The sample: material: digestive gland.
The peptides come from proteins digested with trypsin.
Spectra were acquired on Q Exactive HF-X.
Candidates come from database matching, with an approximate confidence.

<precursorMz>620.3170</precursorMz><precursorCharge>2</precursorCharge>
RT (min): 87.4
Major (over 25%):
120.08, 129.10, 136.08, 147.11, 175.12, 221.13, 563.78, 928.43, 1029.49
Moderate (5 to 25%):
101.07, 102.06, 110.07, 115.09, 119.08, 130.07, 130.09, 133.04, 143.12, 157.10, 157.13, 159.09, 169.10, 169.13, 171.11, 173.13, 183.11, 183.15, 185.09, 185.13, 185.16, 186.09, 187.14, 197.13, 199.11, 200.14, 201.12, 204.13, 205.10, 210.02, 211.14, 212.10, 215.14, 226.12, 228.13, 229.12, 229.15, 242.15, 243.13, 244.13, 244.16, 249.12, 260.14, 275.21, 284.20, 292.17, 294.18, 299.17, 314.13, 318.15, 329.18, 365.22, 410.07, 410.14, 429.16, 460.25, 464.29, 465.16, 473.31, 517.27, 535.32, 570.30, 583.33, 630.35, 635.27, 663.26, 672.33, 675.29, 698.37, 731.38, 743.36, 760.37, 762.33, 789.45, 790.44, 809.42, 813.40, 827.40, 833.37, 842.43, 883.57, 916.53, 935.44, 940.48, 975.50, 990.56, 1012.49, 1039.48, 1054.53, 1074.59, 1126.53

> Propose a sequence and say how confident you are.
* IPTDDYAVAFK | secure

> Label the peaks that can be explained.
- 129.10: y1-H2O
- 120.08: immonium F
- 147.11: y1
- 1029.49: y9
- 136.08: immonium Y
- 563.78: y10^2
- 928.43: y8
- 130.09: y1-NH3
- 294.18: y2
- 365.22: y3
- 183.15: a2
- 813.40: y7
- 429.16: internal-PTDD
- 314.13: internal-PTD
- 663.26: internal-PTDDYA
- 211.14: b2
- 1126.53: y10
- 464.29: y4
- 465.16: internal-DDYA
- 284.20: a3
- 535.32: y5
- 242.15: internal-AVA

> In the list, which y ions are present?
y1, y2, y3, y4, y5, y7, y8, y9 and y10.

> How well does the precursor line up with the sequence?
With a calculated m/z of 620.3164, the error comes to +0.9 ppm.

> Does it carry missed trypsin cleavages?
The peptide contains none.